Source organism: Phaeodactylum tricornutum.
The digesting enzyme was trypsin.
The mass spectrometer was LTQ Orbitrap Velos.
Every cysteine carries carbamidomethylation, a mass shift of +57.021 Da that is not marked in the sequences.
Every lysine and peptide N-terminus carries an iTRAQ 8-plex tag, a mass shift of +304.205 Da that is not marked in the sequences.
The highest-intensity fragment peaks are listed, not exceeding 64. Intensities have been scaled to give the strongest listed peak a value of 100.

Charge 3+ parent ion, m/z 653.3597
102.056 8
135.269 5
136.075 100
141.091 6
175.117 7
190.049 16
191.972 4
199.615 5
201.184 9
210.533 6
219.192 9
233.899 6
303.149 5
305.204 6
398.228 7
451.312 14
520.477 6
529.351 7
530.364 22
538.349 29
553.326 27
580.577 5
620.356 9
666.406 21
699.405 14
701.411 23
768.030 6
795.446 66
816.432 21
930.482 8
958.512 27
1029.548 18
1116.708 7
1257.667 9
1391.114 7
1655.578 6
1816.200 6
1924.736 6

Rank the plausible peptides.
TFIEYAIDYSK, 0.99

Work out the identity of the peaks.
136.075	immonium Y
451.312	y1
538.349	y2
553.326	b2
666.406	b3
701.411	y3
795.446	b4
816.432	y4
958.512	b5
1029.548	b6
1257.667	b8

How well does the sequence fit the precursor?
Calculated m/z: 653.3625; error: -4.4 ppm.

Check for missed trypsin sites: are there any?
It has none.

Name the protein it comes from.
Enoyl-[acyl-carrier-protein] reductase (NADH) (PTTT1_LOCUS28402, A0A8J9S8F9), residues 243 to 253.

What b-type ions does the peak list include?
b2, b3, b4, b5, b6 and b8.